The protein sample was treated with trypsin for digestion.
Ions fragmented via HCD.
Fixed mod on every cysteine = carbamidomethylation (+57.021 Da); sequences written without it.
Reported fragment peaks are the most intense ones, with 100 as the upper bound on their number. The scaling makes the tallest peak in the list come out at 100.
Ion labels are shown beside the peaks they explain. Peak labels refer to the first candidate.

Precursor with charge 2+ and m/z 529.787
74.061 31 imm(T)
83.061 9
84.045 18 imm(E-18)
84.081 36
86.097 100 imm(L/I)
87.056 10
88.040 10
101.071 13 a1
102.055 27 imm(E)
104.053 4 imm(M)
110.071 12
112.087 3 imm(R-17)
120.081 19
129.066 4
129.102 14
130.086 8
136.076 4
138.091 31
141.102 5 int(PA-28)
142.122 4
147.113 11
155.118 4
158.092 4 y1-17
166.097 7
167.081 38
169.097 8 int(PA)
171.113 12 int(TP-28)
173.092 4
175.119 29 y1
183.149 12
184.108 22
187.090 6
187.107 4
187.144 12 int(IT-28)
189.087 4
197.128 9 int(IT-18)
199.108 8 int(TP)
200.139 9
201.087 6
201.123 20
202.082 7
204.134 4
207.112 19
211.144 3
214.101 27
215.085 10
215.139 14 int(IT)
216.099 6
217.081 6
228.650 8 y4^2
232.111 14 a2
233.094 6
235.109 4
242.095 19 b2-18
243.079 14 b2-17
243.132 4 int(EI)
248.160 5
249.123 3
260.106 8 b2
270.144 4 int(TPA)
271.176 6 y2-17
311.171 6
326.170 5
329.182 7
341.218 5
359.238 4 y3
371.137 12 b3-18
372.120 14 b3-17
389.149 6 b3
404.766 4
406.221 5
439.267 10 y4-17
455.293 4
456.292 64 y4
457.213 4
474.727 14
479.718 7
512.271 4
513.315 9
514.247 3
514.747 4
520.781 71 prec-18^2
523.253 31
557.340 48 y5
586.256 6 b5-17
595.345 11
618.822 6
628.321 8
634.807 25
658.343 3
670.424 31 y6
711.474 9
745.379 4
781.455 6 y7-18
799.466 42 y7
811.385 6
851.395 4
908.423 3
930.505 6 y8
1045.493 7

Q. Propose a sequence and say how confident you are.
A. QMEITPAIR
ID confidence: 0.99

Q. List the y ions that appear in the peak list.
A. y1, y3, y4, y5, y6, y7 and y8.

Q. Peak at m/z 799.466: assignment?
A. Ion y7 is the peak at m/z 799.466: the last 7 residues (EITPAIR), charge 1+.